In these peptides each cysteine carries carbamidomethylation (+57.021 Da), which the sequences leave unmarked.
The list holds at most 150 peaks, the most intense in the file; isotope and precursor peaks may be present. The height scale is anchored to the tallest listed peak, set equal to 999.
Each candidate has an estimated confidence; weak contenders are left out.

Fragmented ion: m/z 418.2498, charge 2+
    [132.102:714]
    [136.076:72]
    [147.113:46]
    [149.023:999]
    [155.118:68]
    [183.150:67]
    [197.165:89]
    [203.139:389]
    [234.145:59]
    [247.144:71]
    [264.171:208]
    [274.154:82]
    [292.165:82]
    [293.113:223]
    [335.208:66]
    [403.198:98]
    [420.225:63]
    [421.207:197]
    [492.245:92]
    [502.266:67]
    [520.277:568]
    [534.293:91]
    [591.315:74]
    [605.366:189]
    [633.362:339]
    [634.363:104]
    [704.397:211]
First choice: KYEVLAL
How sure: very high
Other contenders: none close
Modified residues: none | Elemental formula: C40H66N8O11 | Error: -0.1 ppm | Explained intensity: 66% | Cleavages seen: 5 of 6 | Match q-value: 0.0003 | From protein: Calsequestrin-1 (Casq1, O09165) | Specificity: one end was not made by the enzyme | Order taken from the database: K1-Y2
Assignments:
y1	132.102
b4	520.277
y2	203.139
b5	633.362
YE internal	293.113
b6	704.397
a2	264.171
b3	421.207
a5	605.366
b5 13C	634.363
b3-18	403.198
b2-18	274.154
b2	292.165
Y immonium	136.076
b4-18	502.266

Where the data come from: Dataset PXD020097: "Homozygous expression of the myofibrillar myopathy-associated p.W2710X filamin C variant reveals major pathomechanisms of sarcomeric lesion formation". Species sampled: Mus musculus. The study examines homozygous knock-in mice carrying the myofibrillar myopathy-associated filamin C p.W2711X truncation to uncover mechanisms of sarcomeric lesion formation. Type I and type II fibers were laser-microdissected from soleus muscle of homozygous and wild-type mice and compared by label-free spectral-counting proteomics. Conditions of this sample: material: soleus muscle fiber sarcoplasm, laser-microdissected; extract: tryptic digest. Peptides were generated by digestion with trypsin. Spectra from Q Exactive.